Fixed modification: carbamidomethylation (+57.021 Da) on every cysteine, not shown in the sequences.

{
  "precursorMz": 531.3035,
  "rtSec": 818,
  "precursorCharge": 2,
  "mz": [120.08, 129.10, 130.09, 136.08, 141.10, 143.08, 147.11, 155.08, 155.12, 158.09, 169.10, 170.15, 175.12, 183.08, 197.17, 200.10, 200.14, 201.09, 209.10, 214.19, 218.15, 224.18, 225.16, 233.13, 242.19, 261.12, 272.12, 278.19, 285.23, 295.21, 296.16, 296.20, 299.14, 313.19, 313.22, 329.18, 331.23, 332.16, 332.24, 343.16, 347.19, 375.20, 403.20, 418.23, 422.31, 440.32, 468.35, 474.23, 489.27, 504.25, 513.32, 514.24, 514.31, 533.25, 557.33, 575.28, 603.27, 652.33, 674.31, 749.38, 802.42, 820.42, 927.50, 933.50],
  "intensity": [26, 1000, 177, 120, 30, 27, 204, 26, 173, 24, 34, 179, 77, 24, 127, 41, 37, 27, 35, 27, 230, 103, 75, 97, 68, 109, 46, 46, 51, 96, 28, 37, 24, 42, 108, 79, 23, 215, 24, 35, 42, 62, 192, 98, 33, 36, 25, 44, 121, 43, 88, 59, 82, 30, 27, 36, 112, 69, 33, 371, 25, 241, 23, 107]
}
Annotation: 147.11 = y1 | 218.15 = y2 | 347.19 = y3 | 418.23 = y4 | 489.27 = y5 | 652.33 = y6 | 749.38 = y7 | 375.20 = y7 2+ | 820.42 = y8 | 933.50 = y9 | 242.19 = b2 | 313.22 = b3 | 129.10 = y1-H2O | 130.09 = y1-NH3 | 200.14 = y2-H2O | 329.18 = y3-H2O | 802.42 = y8-H2O | 224.18 = b2-H2O | 225.16 = b2-NH3 | 295.21 = b3-H2O | 296.20 = b3-NH3 | 214.19 = a2 | 285.23 = a3 | 141.10 = internal AP-CO | 143.08 = internal AA | 169.10 = internal AP | 183.08 = internal AE-H2O | 201.09 = internal AE | 233.13 = internal PY-CO | 261.12 = internal PY | 272.12 = internal AAE | 332.16 = internal APY | 343.16 = internal AAEA | 403.20 = internal APYA | 603.27 = internal PYAAEA | 136.08 = Imm-Y
First choice: KLAPYAAEAK
Conf.: 0.99
Mods: none
Chemical formula: C49H80N12O14
Theoretical neutral mass: 1060.5917 Da
Precursor error: +0.7 ppm
Share of listed intensity explained: 76%
Bond coverage: 9 of 9
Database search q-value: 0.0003
Measured neutral mass: 1060.592 Da
Order not fixed by the main ion series: none

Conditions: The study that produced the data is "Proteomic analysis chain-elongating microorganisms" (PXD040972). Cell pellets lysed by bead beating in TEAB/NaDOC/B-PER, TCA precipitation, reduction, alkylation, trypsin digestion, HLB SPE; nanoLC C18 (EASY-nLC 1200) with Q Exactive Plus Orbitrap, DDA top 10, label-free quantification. Recorded for this sample: organism: Clostridium kluyveri-dominated enrichment culture; material: cell pellet; medium: mineral medium. Digestion enzyme: trypsin. Peptide fragmentation: HCD.